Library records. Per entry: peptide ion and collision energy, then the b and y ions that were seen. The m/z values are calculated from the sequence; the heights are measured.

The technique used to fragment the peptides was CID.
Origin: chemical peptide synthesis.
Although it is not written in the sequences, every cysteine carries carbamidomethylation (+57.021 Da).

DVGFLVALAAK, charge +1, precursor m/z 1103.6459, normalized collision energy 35
402.27(120)[y4] 419.19(40)[b4] 473.31(320)[y5] 532.28(190)[b5] 572.38(240)[y6] 631.34(190)[b6] 685.46(150)[y7] 702.38(669)[b7] 815.47(669)[b8] 832.53(70)[y8]
886.50(999)[b9] 889.55(250)[y9] 957.54(420)[b10] 988.62(739)[y10]

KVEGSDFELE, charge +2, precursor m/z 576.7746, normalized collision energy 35
228.17(40)[b2] 251.14(10)[b5²⁺] 261.14(280)[y2] 357.21(80)[b3] 382.18(20)[b7²⁺] 390.19(80)[y3] 414.23(40)[b4] 446.71(140)[b8²⁺] 501.27(150)[b5] 503.25(649)[b9²⁺]
537.26(70)[y4] 616.29(100)[b6] 652.28(110)[y5] 739.31(50)[y6] 763.36(170)[b7] 796.34(90)[y7] 892.40(769)[b8] 925.38(90)[y8] 1005.49(999)[b9] 1024.45(10)[y9]

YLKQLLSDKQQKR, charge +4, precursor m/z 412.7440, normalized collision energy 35
175.12(20)[y1] 229.81(10)[y5³⁺] 277.15(40)[b2] 297.17(60)[y7³⁺] 323.70(40)[b5²⁺] 334.86(60)[y8³⁺] 344.22(140)[y5²⁺] 363.88(10)[b9³⁺] 372.56(90)[y9³⁺] 380.24(60)[b6²⁺]
401.73(70)[y6²⁺] 405.25(30)[b3] 406.57(190)[b10³⁺] 431.27(20)[y3] 445.25(999)[y7²⁺] 457.94(350)[y11³⁺] 481.27(30)[b8²⁺] 495.64(250)[y12³⁺] 501.79(310)[y8²⁺] 533.31(40)[b4]
545.32(20)[b9²⁺] 558.33(230)[y9²⁺] 559.33(50)[y4] 622.36(40)[y10²⁺] 646.39(120)[b5]

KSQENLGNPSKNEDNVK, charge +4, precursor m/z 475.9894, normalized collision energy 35
172.60(20)[b3²⁺] 294.14(30)[b5²⁺] 344.19(220)[b3] 350.68(130)[b6²⁺] 379.20(180)[b7²⁺] 382.19(80)[y10³⁺] 401.20(60)[y11³⁺] 436.22(230)[b8²⁺] 438.89(40)[y12³⁺] 467.24(380)[y8²⁺]
515.76(999)[y9²⁺] 519.92(10)[y14³⁺] 572.78(260)[y10²⁺] 585.61(10)[b16³⁺] 587.28(140)[b5] 592.31(10)[b11²⁺] 601.29(619)[y11²⁺] 649.33(20)[b12²⁺] 657.84(80)[y12²⁺] 700.36(60)[b6]
714.86(20)[y13²⁺] 757.38(40)[b7] 871.43(20)[b8]

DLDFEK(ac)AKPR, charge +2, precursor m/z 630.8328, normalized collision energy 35
229.12(90)[b2] 272.17(500)[y2] 321.21(80)[y5²⁺] 344.15(190)[b3] 385.73(30)[y6²⁺] 400.27(300)[y3] 459.26(999)[y7²⁺] 471.30(340)[y4] 491.21(50)[b4] 516.78(569)[y8²⁺]
543.78(10)[b9²⁺] 573.32(819)[y9²⁺] 620.26(80)[b5] 641.41(410)[y5] 770.45(330)[y6] 790.36(130)[b6] 861.40(250)[b7] 917.52(210)[y7] 989.49(50)[b8] 1032.55(280)[y8]
1086.55(20)[b9]

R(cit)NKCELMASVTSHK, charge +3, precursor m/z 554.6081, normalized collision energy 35
186.11(20)[y3²⁺] 272.14(30)[b2] 284.17(30)[y2] 286.16(40)[y5²⁺] 329.68(80)[y6²⁺] 345.16(50)[b5²⁺] 365.20(200)[y7²⁺] 371.20(190)[y3] 400.23(30)[b3] 401.70(230)[b6²⁺]
430.72(280)[y8²⁺] 467.22(240)[b7²⁺] 472.25(689)[y4] 487.26(90)[y9²⁺] 502.74(609)[b8²⁺] 546.25(430)[b9²⁺] 560.26(20)[b4] 571.32(300)[y5] 595.79(20)[b10²⁺] 631.80(80)[y11²⁺]
646.31(80)[b11²⁺] 658.35(999)[y6] 689.30(120)[b5] 695.84(150)[y12²⁺] 729.39(959)[y7] 752.87(969)[y13²⁺] 758.36(240)[b13²⁺] 802.39(190)[b6] 860.43(430)[y8] 933.43(50)[b7]
973.51(30)[y9] 1004.47(20)[b8]

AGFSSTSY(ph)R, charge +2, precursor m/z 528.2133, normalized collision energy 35
175.12(50)[y1] 276.13(200)[b3] 303.62(30)[y4²⁺] 347.13(20)[y5²⁺] 363.17(450)[b4] 418.15(120)[y2] 450.20(170)[b5] 464.18(819)[y7²⁺] 492.69(270)[y8²⁺] 505.18(509)[y3]
551.25(40)[b6] 606.23(809)[y4] 638.28(40)[b7] 693.26(999)[y5] 780.29(799)[y6] 881.31(30)[b8] 927.36(50)[y7]

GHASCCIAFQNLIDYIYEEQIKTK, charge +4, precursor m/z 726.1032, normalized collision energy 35
248.16(10)[y2] 266.12(20)[b3] 337.11(40)[b6²⁺] 353.16(20)[b4] 384.55(60)[y9³⁺] 393.65(190)[b7²⁺] 429.17(170)[b8²⁺] 438.90(10)[y10³⁺] 489.34(50)[y4] 502.71(60)[b9²⁺]
513.19(30)[b5] 552.63(30)[y13³⁺] 566.74(60)[b10²⁺] 623.76(30)[b11²⁺] 633.34(70)[y15³⁺] 657.85(20)[y10²⁺] 673.22(140)[b6] 680.30(110)[b12²⁺] 682.36(440)[y16³⁺] 706.04(60)[y17³⁺]
715.36(80)[y11²⁺] 743.73(70)[y18³⁺] 771.91(310)[y12²⁺] 786.30(120)[b7] 797.08(20)[y19³⁺] 828.45(140)[y13²⁺] 857.34(150)[b8] 875.48(10)[y7] 885.47(440)[y14²⁺] 903.11(20)[y22³⁺]
932.43(20)[b16²⁺] 949.50(480)[y15²⁺] 1004.41(30)[b9] 1023.03(999)[y16²⁺] 1058.55(989)[y17²⁺] 1115.09(50)[y18²⁺]